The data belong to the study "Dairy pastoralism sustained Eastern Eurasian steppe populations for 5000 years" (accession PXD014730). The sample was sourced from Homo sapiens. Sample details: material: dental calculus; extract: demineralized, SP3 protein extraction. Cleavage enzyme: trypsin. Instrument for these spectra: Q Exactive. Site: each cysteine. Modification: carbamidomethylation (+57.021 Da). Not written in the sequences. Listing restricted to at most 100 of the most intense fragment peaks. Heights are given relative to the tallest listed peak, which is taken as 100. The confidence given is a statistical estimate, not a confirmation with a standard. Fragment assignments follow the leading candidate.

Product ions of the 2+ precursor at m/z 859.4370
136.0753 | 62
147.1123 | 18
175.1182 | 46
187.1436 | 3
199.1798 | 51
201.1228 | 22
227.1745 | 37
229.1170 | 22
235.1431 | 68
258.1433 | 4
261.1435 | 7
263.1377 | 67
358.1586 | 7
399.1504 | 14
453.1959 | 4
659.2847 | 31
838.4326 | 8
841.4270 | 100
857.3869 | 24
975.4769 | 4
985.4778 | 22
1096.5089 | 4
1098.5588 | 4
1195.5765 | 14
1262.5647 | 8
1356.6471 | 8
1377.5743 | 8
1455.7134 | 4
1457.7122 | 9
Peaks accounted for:
Imm-Y	136.0753
int(VE-CO)	201.1228
int(VE)	229.1170
a2	235.1431
y2	261.1435
b2	263.1377
y3-H2O	358.1586
int(PEGD)	399.1504
y6	659.2847
y8	857.3869
y9	985.4778
y10	1098.5588
y12	1356.6471
y13	1455.7134
b13	1457.7122
Putative IDs:
1) VYVEELKPTPEGDLE | 99%
Formula: C77H120N16O28
Theoretical neutral mass: 1716.8458 Da
Matched intensity: 55%
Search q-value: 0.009
Source protein: Beta-lactoglobulin (LGB, P02754)
Protein positions: 57-71
Observed mass: 1716.859 Da